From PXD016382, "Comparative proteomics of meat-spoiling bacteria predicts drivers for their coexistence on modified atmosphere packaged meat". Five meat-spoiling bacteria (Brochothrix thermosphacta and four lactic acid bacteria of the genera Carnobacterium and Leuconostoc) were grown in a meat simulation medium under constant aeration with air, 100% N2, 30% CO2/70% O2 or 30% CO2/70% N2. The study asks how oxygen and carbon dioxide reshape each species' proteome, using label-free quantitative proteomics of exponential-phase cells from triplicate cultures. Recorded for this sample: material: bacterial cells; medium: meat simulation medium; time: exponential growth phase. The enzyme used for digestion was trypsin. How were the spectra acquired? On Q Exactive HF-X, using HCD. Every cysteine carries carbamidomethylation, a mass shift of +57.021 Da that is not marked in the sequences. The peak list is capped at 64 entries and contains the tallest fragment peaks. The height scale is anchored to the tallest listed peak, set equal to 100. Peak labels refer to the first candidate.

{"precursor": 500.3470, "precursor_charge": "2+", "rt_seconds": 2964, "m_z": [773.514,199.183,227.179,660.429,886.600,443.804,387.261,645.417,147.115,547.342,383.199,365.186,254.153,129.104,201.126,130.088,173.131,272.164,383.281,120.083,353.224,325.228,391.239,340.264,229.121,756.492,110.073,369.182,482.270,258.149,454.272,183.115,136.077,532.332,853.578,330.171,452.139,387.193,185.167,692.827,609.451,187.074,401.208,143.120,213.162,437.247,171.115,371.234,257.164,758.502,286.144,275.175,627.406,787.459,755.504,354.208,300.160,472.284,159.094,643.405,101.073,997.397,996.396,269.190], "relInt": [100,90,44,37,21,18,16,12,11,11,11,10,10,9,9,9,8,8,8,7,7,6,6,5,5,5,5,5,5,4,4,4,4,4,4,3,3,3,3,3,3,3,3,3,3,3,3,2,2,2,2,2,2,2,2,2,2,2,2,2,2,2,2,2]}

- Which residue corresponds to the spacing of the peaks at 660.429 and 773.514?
  The separation is 113.085, consistent with leucine or isoleucine (L/I) at residue mass 113.084.

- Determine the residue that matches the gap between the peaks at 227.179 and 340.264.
  A difference of 113.085 is observed; it matches leucine or isoleucine (L/I), residue mass 113.084.

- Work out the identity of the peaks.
  147.115,y1
391.239,y3
547.342,y4
660.429,y5
773.514,y6
387.261,y6^2
886.600,y7
443.804,y7^2
227.179,b2
340.264,b3
609.451,b5
853.578,b7
129.104,y1-18
130.088,y1-17
643.405,y5-17
756.492,y6-17
199.183,a2
383.281,int(LIR)
120.083,imm. F

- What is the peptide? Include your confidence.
  #1 LLLIRPFK - confident

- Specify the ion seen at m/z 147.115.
  The peak at m/z 147.115 is the ion y1, which here means the last residue (K), charge 1+.